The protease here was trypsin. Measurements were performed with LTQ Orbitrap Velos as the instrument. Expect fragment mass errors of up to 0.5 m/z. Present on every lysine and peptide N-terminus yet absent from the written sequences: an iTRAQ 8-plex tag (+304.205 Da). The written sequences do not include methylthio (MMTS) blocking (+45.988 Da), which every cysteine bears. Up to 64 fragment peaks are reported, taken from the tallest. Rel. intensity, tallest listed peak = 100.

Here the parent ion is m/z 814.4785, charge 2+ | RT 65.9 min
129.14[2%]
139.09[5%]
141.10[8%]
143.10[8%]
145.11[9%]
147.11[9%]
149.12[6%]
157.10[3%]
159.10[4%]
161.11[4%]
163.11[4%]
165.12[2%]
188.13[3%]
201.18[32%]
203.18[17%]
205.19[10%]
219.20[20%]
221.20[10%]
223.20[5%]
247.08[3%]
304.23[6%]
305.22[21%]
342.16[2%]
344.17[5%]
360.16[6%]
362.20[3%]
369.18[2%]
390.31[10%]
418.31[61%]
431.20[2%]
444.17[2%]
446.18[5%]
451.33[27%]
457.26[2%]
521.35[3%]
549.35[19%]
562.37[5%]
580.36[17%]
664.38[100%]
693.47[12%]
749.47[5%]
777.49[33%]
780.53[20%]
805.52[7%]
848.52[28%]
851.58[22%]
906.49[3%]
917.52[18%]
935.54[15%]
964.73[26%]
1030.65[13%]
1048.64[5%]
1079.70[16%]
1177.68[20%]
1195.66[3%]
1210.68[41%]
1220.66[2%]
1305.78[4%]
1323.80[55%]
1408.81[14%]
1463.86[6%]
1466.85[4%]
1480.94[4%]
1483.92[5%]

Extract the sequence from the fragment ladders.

The precursor's neutral mass is 1626.942 Da, given m/z 814.4785 and charge 2+.

y-ion ladder, read starting at the C-terminus, from H2O plus a proton (19.018):
y1 451.33: +432.31 = K(+304.21)
y2 580.36: +129.03 = E
y3 693.47: +113.11 = L/I
y4 780.53: +87.06 = S
y5 851.58: +71.05 = A
y6 964.73: +113.15 = L/I
y7 1079.70: +114.97 = D
y8 1210.68: +130.98 = M
From the final y ion to the whole peptide (MH+): 417.27 = L/I with the terminal +304.21

b ladder, read from the N-terminal end, beginning with a proton (1.007):
b1 418.31: +417.30 = L/I with the terminal +304.21
b2 549.35: +131.04 = M
b3 664.38: +115.03 = D
b4 777.49: +113.11 = L/I
b5 848.52: +71.03 = A
b6 935.54: +87.02 = S
b7 1048.64: +113.10 = L/I
b8 1177.68: +129.04 = E
Gap between the last b ion and the whole peptide (MH+, less water): 432.26 = K(+304.21)

IMDIASLEK matches; calculated mass 1626.948 Da. The mass differences alone cannot distinguish L from I.

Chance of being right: 99%
What each peak is:
- a(1), 390.31
- b(1), 418.31
- y(1), 451.33
- a(2), 521.35
- b(2), 549.35
- y(2)-H2O, 562.37
- y(2), 580.36
- b(3), 664.38
- y(3), 693.47
- a(4), 749.47
- b(4), 777.49
- y(4), 780.53
- p-H2O^2, 805.52
- b(5), 848.52
- y(5), 851.58
- b(6)-H2O, 917.52
- b(6), 935.54
- y(6), 964.73
- b(7)-H2O, 1030.65
- b(7), 1048.64
- y(7), 1079.70
- b(8), 1177.68
- y(8), 1210.68